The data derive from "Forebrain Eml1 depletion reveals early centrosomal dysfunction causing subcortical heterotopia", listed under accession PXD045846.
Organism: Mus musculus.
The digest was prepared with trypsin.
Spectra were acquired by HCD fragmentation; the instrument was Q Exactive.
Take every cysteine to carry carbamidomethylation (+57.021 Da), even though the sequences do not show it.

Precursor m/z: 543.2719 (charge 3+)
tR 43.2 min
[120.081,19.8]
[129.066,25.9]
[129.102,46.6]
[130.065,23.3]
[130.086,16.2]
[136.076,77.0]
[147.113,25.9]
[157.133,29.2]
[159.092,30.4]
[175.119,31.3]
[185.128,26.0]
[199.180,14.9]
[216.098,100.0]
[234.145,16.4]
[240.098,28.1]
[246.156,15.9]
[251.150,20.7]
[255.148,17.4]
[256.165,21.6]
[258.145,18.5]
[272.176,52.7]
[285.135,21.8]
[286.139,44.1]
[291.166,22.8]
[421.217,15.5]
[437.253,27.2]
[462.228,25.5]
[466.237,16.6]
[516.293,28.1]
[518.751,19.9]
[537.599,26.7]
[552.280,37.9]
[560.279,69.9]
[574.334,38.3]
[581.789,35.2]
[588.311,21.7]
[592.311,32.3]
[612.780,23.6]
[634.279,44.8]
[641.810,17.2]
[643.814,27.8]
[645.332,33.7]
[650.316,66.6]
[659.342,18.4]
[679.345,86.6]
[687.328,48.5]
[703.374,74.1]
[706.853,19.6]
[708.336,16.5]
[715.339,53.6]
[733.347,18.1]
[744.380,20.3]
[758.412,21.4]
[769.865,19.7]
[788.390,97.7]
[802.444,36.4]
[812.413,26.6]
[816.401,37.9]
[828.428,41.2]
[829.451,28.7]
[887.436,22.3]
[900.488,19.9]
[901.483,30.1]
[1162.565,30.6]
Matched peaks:
* 147.11 = y(1) +K
* 234.15 = y(2) +S
* 291.17 = y(3) +G
* 592.31 = y(6) +MGL
* 679.35 = y(7) +S
* 816.40 = y(8) +H
* 887.44 = y(9) +A
* 1162.57 = y(11) +FQ
* 581.79 = y(11)++
* 650.32 = y(12)++ +H
* 706.85 = y(13)++ +L
* 216.10 = b(2) +TN
* 466.24 = b(4) +LH
* 812.41 = b(7) +FQA
* 518.75 = b(9)++ +HS
* 612.78 = b(11)++ +MG
* 129.10 = y(1)-H2O
* 130.09 = y(1)-NH3
* 641.81 = y(12)-NH3++
* 537.60 = precursor-NH3+++
* 258.15 = LGS internal
* 120.08 = Imm-F
Peptide call: TNLHFQAHSMGLGSK (99%)
Modifications: none
Molecular formula: C70H110N22O21S
Matched intensity: 34%
Backbone bonds with an ion: 11 of 14
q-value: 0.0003
Precursor neutral mass: 1626.794 Da
Termini: one end was not made by the enzyme